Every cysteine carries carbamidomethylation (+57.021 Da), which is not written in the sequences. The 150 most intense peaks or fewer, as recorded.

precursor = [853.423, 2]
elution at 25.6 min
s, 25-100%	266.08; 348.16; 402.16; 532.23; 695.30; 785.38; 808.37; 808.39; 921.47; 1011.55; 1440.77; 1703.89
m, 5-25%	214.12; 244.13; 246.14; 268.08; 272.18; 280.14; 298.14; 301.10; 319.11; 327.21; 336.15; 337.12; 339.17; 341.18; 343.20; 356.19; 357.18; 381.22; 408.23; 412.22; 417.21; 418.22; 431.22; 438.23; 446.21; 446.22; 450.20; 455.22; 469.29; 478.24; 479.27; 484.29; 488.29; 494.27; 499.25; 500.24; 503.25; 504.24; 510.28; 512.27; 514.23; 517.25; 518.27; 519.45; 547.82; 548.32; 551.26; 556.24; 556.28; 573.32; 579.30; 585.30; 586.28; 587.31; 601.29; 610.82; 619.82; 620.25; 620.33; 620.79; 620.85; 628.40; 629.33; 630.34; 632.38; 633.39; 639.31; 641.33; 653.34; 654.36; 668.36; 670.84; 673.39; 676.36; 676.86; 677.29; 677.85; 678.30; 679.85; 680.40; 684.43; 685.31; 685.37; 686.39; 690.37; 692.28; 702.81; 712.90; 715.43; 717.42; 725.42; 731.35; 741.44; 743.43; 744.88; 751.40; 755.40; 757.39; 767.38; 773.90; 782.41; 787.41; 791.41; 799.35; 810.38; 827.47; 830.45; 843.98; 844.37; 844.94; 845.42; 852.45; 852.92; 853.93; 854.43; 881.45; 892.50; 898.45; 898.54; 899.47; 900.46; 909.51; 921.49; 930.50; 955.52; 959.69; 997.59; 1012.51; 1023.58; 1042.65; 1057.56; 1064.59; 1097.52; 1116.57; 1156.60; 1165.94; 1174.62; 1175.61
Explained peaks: y2 +SC 266.08, y3 +A 337.12, y4 +L 450.20, y5 +T 551.26, y7 +GS 695.30, y8 +L 808.39, y9 +L 921.47, y12 +PGV 1174.62, b3 +AEF 348.16, b5 +PS 532.23, b8 +PGV 785.38, b9 +L 898.45, b10 +L 1011.55, b15 1440.77, y3-H2O 319.11, y7-H2O 677.29, y12-H2O 1156.60, b5-H2O 514.23, b8-H2O 767.38, a5 504.24, a8 757.39, PSPG internal 339.17, SPGV internal 341.18, PSPGV internal 438.23, y7-H2O 13C 678.30
Peptide: AEFPSPGVLLGSTLASC (prob. 0.99)
Mods: only the fixed ones | Formula: C75H120N18O25S | Calculated mass: 1704.8393 Da | Matched intensity: 37% | Bonds covered: 9 of 16 | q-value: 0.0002 | Organism: Akkermansia muciniphila | Observed mass: 1704.831 Da | Termini: one end was not made by the enzyme | Residues the ladder does not order: A1-F3, P4-S5, P6-V8, G11-S12, S16-C17

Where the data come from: The sample was sourced from Akkermansia muciniphila ATCC BAA-835. Digestion of the proteins employed trypsin. Instrument of acquisition: timsTOF Pro.